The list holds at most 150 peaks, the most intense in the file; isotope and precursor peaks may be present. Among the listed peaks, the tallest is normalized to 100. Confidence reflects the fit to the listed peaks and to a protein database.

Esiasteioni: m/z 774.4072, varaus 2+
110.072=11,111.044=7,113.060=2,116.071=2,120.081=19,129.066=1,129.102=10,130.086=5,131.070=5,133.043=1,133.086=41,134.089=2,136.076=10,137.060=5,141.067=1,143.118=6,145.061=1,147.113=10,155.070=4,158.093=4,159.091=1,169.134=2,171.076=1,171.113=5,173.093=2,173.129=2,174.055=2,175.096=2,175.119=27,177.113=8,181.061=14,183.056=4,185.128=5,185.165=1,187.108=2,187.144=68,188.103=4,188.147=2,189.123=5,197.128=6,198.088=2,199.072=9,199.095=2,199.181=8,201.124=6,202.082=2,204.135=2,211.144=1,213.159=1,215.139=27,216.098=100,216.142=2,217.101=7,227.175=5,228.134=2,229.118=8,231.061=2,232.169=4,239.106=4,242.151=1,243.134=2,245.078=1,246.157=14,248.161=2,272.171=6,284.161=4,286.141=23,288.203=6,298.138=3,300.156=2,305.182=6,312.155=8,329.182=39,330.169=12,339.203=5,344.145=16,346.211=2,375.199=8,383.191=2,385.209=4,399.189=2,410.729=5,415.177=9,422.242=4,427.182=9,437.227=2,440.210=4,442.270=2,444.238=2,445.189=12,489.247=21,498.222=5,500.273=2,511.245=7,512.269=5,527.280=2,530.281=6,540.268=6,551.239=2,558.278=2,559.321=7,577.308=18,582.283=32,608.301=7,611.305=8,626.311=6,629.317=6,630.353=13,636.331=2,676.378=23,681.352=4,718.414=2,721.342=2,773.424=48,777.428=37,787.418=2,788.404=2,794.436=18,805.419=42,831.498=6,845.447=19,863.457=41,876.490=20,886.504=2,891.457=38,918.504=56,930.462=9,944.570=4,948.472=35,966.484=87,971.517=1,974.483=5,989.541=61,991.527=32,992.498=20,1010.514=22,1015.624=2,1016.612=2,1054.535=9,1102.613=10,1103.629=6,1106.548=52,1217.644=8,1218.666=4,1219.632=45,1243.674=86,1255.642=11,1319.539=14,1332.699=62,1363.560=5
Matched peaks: 175.119: y(1), 246.157: y(2), 375.199: y(3), 559.321: y(5), 630.353: y(6), 777.428: y(7), 876.490: y(8), 991.527: y(9), 1106.548: y(10), 1219.632: y(11), 216.098: b(2), 329.182: b(3), 442.270: b(4), 158.093: y(1)-NH3, 198.088: b(2)-H2O, 199.072: b(2)-NH3, 312.155: b(3)-NH3, 540.268: b(5)-NH3, 188.103: a(2), 344.145: internal LDD, 385.209: internal ALAE, 120.081: F immonium, 217.101: b(2) iso1
Likeliest peptide: SQLLDDVFALAEAR - confident
Mods: none | Formula: C68H110N18O23 | Theoretical neutral mass: 1546.7991 Da | Precursor mass error: +0.5 ppm | Bond coverage: 11 of 13 | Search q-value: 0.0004 | Observed mass: 1546.800 Da

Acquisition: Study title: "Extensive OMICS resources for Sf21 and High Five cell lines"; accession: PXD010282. The study's record names Spodoptera frugiperda and Trichoplusia ni. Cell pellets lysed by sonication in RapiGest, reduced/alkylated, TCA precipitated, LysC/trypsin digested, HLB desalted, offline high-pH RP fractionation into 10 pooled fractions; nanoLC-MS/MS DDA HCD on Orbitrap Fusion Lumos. Recorded for this sample: strain: Sf21; material: cells; extract: tryptic peptides, high pH reversed-phase prefractionated; method: MaxQuant Andromeda peak list, HCD FTMS. The digestion used trypsin. Fragment peaks have been charge-reduced to 1+ wherever their charge could be determined.